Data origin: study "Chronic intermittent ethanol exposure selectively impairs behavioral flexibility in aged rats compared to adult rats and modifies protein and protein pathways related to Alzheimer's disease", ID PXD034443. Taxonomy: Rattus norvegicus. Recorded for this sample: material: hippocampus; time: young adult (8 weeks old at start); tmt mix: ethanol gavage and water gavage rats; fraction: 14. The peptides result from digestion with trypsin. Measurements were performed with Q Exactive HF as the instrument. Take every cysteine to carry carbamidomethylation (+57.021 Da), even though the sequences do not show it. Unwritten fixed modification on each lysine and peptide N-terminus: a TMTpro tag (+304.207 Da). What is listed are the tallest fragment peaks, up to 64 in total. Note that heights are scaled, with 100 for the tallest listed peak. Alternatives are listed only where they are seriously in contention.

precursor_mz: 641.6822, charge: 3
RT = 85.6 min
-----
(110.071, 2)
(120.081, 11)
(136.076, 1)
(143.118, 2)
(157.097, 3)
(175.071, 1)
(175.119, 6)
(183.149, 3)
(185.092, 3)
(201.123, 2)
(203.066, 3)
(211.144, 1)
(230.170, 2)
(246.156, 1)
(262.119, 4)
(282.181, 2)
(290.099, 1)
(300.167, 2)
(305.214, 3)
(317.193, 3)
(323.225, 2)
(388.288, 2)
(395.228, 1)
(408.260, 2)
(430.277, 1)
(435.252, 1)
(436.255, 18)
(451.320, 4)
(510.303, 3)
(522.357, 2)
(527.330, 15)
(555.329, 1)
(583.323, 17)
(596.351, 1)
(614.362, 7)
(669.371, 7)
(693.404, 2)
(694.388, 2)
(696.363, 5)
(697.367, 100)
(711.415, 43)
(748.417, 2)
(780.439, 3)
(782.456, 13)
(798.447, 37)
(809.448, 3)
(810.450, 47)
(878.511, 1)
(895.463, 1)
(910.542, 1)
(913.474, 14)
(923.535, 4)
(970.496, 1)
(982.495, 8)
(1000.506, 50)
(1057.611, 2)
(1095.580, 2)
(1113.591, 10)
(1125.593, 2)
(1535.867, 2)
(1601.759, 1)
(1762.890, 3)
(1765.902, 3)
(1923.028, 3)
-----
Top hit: MFNIISDSPSPIAAR [high, 99%]
PTMs: only the fixed ones
Mass error: -0.4 ppm
Matched intensity: 92%
Bonds covered: 14 of 14
Taxon: Rattus norvegicus
Measured neutral mass: 1922.025 Da
Residues whose order the peaks leave open: none
Peak identities:
-----
(110.071, 2) (?)
(120.081, 11) (F immonium)
(136.076, 1) (?)
(143.118, 2) (?)
(157.097, 3) (int SP-CO)
(175.071, 1) (int SD-CO)
(175.119, 6) (y_1)
(183.149, 3) (int PI-CO)
(185.092, 3) (int SP)
(201.123, 2) (int IS)
(203.066, 3) (int SD)
(211.144, 1) (int PI)
(230.170, 2) (?)
(246.156, 1) (y_2)
(262.119, 4) (int FN)
(282.181, 2) (int PIA)
(290.099, 1) (int SDS)
(300.167, 2) (y_3-NH3)
(305.214, 3) (tag ion)
(317.193, 3) (y_3)
(323.225, 2) (?)
(388.288, 2) (?)
(395.228, 1) (int PSPI)
(408.260, 2) (a_1)
(430.277, 1) (y_4)
(435.252, 1) (?)
(436.255, 18) (b_1)
(451.320, 4) (?)
(510.303, 3) (y_5-NH3)
(522.357, 2) (?)
(527.330, 15) (y_5)
(555.329, 1) (a_2)
(583.323, 17) (b_2)
(596.351, 1) (y_6-H2O)
(614.362, 7) (y_6)
(669.371, 7) (a_3)
(693.404, 2) (y_7-H2O)
(694.388, 2) (y_7-NH3)
(696.363, 5) (?)
(697.367, 100) (b_3)
(711.415, 43) (y_7)
(748.417, 2) (?)
(780.439, 3) (y_8-H2O)
(782.456, 13) (a_4)
(798.447, 37) (y_8)
(809.448, 3) (?)
(810.450, 47) (b_4)
(878.511, 1) (?)
(895.463, 1) (y_9-H2O)
(910.542, 1) (?)
(913.474, 14) (y_9)
(923.535, 4) (b_5)
(970.496, 1) (?)
(982.495, 8) (y_10-H2O)
(1000.506, 50) (y_10)
(1057.611, 2) (?)
(1095.580, 2) (y_11-H2O)
(1113.591, 10) (y_11)
(1125.593, 2) (b_7)
(1535.867, 2) (?)
(1601.759, 1) (?)
(1762.890, 3) (?)
(1765.902, 3) (?)
(1923.028, 3) (prec)
-----